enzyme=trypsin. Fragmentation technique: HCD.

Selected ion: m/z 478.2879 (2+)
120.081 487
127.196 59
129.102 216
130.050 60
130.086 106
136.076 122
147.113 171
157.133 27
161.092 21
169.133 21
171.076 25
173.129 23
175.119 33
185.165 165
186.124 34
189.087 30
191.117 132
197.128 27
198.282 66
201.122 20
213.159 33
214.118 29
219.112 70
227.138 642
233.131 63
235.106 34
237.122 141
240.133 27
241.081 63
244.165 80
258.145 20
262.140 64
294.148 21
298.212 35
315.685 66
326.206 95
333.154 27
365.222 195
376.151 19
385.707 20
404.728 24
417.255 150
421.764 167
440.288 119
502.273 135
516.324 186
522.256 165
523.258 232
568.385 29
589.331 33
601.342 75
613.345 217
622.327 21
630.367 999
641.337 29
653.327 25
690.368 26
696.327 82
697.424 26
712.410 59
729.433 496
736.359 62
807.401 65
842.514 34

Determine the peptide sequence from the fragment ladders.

Precursor m/z 478.2879, charge 2+, neutral mass 954.561 Da.

From a start of water plus a proton (19.018), the y ions read from the C-terminal end:
y1 147.113: +128.095 = K
y3 417.255: +270.142 = perhaps N + R (order unknown)
y4 516.324: +99.069 = V
y5 630.367: +114.043 = N
y6 729.433: +99.066 = V
y7 842.514: +113.081 = L/I
Gap from the last y ion to MH+: 113.05 = A with the terminal +42.01

The b ions, taken from the N-terminus, build up from a proton (1.007):
b(n) 227.138: +226.131 = a gap that this step does not resolve
b(n) 326.206: +99.068 = V

These singly charged ions give only part of the sequence: (+42.01)-ALVNV<270.142>K. L is written for L/I.

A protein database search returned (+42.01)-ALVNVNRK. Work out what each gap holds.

270.142 Da is NR, whose residues add up to 270.144.
Total: 954.561 Da calculated, 954.561 Da from the precursor.

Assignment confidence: secure
Marked peaks: 129.102 [y1-H2O], 130.086 [y1-NH3], 147.113 [y1], 185.165 [internal LV-CO], 186.124 [internal VN-CO], 213.159 [internal LV], 214.118 [internal VN], 227.138 [b2], 298.212 [a3], 315.685 [y5++], 326.206 [b3], 365.222 [y6++], 417.255 [y3], 421.764 [y7++], 516.324 [y4], 613.345 [y5-NH3], 630.367 [y5], 712.410 [y6-NH3], 729.433 [y6], 842.514 [y7]